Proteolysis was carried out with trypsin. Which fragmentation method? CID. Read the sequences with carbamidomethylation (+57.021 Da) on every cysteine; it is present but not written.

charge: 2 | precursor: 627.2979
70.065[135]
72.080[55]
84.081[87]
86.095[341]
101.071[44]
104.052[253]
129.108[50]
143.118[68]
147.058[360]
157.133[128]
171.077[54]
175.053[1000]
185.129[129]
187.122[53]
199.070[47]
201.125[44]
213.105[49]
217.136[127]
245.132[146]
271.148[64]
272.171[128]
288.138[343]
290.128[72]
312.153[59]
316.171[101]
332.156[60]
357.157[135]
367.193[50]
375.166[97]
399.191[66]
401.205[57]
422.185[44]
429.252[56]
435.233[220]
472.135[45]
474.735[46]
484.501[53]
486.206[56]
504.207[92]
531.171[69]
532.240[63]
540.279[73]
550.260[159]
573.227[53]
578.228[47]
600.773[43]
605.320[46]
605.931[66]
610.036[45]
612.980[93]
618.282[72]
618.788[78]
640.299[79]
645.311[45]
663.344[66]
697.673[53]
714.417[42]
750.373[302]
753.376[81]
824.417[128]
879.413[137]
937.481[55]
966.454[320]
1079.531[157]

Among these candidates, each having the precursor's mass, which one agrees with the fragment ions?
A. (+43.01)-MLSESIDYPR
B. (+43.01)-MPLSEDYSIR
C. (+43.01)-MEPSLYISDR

A

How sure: high
Fragment matches:
70.065	imm(P)
86.095	imm(L/I)
104.052	imm(M)
147.058	a1
175.053	b1
201.125	int(LS)
272.171	y2
288.138	b2
357.157	b3-H2O
375.166	b3
435.233	y3
486.206	b4-H2O
504.207	b4
540.279	y9++
550.260	y4
573.227	b5-H2O
618.282	parent-H2O++
618.788	parent-NH3++
663.344	y5
750.373	y6
879.413	y7
966.454	y8
1079.531	y9